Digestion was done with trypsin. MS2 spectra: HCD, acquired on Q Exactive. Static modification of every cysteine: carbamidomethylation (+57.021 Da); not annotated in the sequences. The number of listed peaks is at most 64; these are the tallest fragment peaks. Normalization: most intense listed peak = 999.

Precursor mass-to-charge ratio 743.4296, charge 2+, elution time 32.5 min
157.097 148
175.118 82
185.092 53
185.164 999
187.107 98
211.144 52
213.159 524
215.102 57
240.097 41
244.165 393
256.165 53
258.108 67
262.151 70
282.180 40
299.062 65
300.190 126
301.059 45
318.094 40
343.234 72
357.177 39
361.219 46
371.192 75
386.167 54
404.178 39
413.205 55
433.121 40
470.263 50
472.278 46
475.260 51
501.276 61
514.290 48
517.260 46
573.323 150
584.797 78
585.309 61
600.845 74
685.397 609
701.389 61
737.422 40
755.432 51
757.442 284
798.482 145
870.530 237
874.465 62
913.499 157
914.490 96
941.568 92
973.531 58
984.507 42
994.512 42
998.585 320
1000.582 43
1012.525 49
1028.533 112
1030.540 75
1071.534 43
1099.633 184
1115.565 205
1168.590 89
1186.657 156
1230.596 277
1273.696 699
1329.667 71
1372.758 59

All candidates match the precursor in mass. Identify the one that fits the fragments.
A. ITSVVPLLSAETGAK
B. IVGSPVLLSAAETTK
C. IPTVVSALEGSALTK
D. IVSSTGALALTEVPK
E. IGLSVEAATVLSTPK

Option D.

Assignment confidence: 99%
Explained peaks: 244.165 y2; 343.234 y3; 472.278 y4; 573.323 y5; 757.442 y7; 870.530 y8; 941.568 y9; 998.585 y10; 1099.633 y11; 1186.657 y12; 1273.696 y13; 1372.758 y14; 213.159 b2; 300.190 b3; 282.180 b3-H2O; 470.263 b5-H2O; 185.164 a2; 187.107 int(VS); 256.165 int(ALA)